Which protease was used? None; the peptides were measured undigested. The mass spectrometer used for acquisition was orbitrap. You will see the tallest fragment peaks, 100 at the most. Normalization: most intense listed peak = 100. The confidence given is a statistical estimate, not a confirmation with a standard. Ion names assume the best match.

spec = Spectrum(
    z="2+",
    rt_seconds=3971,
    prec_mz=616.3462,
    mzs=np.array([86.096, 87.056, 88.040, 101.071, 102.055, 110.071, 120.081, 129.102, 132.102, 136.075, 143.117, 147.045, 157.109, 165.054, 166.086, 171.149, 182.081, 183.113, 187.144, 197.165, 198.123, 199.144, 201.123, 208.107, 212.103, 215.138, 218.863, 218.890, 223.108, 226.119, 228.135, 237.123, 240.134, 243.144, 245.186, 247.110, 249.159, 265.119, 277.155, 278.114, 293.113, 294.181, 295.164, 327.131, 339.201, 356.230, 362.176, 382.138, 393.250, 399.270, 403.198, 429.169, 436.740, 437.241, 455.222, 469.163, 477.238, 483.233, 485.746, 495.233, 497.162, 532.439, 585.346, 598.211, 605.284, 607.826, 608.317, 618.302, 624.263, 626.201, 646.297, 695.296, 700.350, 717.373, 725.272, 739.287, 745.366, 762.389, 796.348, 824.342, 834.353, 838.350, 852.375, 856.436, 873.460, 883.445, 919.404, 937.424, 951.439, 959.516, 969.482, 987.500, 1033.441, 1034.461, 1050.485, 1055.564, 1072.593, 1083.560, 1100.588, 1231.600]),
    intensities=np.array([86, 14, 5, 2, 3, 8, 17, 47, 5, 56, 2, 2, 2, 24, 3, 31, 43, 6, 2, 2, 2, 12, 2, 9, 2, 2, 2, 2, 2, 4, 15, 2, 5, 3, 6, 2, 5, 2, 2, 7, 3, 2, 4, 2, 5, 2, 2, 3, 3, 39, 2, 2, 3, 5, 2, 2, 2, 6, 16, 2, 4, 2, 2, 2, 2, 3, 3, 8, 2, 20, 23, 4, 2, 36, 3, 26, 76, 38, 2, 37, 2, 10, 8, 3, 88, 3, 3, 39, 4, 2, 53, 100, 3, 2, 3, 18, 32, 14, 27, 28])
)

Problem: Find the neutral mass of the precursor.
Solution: Evaluating 2 × (m/z − 1.00728) gives 1230.678 Da.

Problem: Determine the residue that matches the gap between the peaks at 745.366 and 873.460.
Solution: The peaks are 128.094 apart, matching lysine (K) with residue mass 128.095.

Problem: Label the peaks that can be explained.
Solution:
ion	m/z
y1 +I	132.102
y2 +I	245.186
b3 +RYY	483.233
b4 +Y	646.297
b5 +V	745.366
b6 +K	873.460
b7 +N	987.500
b8 +I	1100.588
b6-NH3	856.436
b7-NH3++	485.746
b8-NH3	1083.560
a4	618.302
a5	717.373
a8	1072.593
precursor-NH3++	607.826
internal-NI	228.135
internal-KN	243.144
internal-YY	327.131
internal-KNI	356.230
imm. L/I	86.096
imm. N	87.056
imm. Y	136.075

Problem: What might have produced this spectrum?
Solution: RYYYVKNII [99%]

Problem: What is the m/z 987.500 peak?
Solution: Peak m/z 987.500 -> b7: the first 7 residues (RYYYVKN), charge 1+.